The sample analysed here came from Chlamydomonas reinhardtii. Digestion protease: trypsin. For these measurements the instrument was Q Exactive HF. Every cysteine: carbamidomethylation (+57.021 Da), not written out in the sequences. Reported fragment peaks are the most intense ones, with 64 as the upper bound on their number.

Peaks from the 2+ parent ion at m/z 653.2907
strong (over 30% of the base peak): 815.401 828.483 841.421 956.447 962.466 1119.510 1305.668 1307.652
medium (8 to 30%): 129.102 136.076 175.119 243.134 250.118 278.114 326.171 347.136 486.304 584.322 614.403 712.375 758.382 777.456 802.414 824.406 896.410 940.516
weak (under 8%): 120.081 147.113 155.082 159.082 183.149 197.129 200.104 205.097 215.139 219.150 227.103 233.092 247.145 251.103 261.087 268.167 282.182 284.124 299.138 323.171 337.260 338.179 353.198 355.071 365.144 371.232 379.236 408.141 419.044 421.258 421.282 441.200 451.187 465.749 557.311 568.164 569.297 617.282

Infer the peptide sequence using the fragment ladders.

The 2+ precursor at m/z 653.2907 corresponds to a neutral mass of 1304.567 Da.

From a start of water plus a proton (19.018), the y ions read from the C-terminal end:
y1 175.119: +156.101 = R
y3 421.258: +246.139 = a gap, perhaps F + V
y4 584.322: +163.064 = Y
y5 712.375: +128.053 = Q
y6 841.421: +129.046 = E
y7 956.447: +115.026 = D
y8 1119.510: +163.063 = Y
Spacing between the final y ion and MH+: 186.06 = a gap, perhaps W, or A + D, or E + G

Reading, N- to C-terminus: {186.06}YDEQY{246.139}R (unresolved stretches are given as masses).

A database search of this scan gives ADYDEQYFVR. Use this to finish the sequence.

186.06: AD, 186.064 by calculation
246.139: FV, 246.137 by calculation
The peptide's calculated mass is 1304.567 Da.

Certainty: 0.99
Fragment matches: 175.119 [y1], 421.258 [y3], 584.322 [y4], 712.375 [y5], 841.421 [y6], 956.447 [y7], 1119.510 [y8], 408.141 [int YDE], 120.081 [imm(F)], 136.076 [imm(Y)]